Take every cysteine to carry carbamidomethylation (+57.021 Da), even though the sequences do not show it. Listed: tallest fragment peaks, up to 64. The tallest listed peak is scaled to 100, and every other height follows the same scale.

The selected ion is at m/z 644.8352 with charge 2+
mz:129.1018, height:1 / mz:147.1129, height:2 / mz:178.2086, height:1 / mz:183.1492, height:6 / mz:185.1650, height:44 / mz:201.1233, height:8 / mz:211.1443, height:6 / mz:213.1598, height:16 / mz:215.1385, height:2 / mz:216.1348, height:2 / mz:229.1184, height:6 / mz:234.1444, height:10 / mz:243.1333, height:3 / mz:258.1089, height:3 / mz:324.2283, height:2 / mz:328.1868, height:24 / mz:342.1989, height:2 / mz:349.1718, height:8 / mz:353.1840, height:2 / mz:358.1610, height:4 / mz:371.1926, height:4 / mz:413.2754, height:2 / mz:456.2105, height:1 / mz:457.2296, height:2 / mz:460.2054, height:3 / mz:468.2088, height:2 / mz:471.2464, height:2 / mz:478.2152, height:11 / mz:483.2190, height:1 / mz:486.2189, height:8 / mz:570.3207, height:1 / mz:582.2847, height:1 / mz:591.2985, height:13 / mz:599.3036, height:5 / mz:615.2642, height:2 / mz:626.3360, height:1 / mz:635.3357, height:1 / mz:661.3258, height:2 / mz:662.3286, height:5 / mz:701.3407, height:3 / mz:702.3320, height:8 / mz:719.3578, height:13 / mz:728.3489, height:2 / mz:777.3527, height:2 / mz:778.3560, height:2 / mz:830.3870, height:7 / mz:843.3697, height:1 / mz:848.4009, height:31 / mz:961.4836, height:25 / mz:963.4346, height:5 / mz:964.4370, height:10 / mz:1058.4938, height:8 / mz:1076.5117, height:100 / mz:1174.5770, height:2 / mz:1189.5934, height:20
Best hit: VLDLEQLEDSK
Conf.: 0.99
Competing matches: nothing close
Molecular formula: C55H93N13O22 | Intensity explained: 85% | Cleavages seen: 10 of 10 | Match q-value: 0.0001 | Observed mass: 1287.656 Da | Order not shown by the fragments: none
Peak identities: 129.1018 y1-H2O | 147.1129 y1 | 185.1650 a2 | 201.1233 LD-CO internal | 213.1598 b2 | 215.1385 LE-CO internal | 216.1348 y2-H2O | 229.1184 LD internal | 234.1444 y2 | 243.1333 LE internal | 258.1089 EQ internal | 328.1868 b3 | 349.1718 y3 | 353.1840 LEQ-H2O internal | 358.1610 DLE internal | 371.1926 LEQ internal | 460.2054 y4-H2O | 471.2464 LDLE internal | 478.2152 y4 | 486.2189 DLEQ internal | 591.2985 y5 | 701.3407 y6-H2O | 702.3320 y6-NH3 | 719.3578 y6 | 830.3870 y7-H2O | 848.4009 y7 | 961.4836 y8 | 1058.4938 y9-H2O | 1076.5117 y9 | 1189.5934 y10

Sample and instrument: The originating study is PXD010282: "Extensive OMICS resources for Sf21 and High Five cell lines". The study's record names Spodoptera frugiperda and Trichoplusia ni. Sample conditions: strain: High Five; material: cells; extract: tryptic peptides, high pH reversed-phase prefractionated; method: MaxQuant Andromeda peak list, HCD FTMS. Digestion protease: trypsin. The peak lists were processed by MaxQuant, which moves fragments of known charge to their 1+ m/z.